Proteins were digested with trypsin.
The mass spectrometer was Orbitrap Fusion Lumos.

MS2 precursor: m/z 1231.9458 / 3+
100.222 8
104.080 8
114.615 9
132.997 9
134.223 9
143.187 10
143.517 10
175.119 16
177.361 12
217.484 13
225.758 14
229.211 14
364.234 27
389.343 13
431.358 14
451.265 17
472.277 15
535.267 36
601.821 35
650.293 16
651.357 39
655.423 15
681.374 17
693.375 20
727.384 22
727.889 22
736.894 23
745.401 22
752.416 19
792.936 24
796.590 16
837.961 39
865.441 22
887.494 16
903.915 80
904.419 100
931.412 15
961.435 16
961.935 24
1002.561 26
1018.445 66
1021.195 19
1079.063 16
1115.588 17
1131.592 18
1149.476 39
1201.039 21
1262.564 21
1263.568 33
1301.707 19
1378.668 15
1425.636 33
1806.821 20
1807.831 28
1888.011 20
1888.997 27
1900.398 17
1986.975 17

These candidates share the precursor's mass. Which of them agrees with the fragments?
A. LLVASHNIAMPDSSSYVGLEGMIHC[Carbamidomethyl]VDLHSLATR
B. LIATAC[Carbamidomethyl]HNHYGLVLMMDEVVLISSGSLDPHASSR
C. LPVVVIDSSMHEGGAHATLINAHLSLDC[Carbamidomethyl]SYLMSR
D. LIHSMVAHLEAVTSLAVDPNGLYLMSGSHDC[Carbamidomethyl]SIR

D, i.e. LIHSMVAHLEAVTSLAVDPNGLYLMSGSHDC[Carbamidomethyl]SIR.

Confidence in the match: 99%
Ion assignments:
mz,ion
175.12,y1+
535.27,y4+
650.29,y5+
931.41,y8+
1018.45,y9+
1149.48,y10+
1262.56,y11+
1425.64,y12+
1806.82,y16+
903.92,y16++
961.44,y17++
364.23,b3+
451.27,b4+
681.37,b6+
752.42,b7+
1002.56,b9+
1131.59,b10+
601.82,b11++
1301.71,b12+
651.36,b12++
745.40,b14++
1888.01,b18+
792.94,b15-H2O++
904.42,y16++ isotope
961.94,y17++ isotope
1807.83,y16+ isotope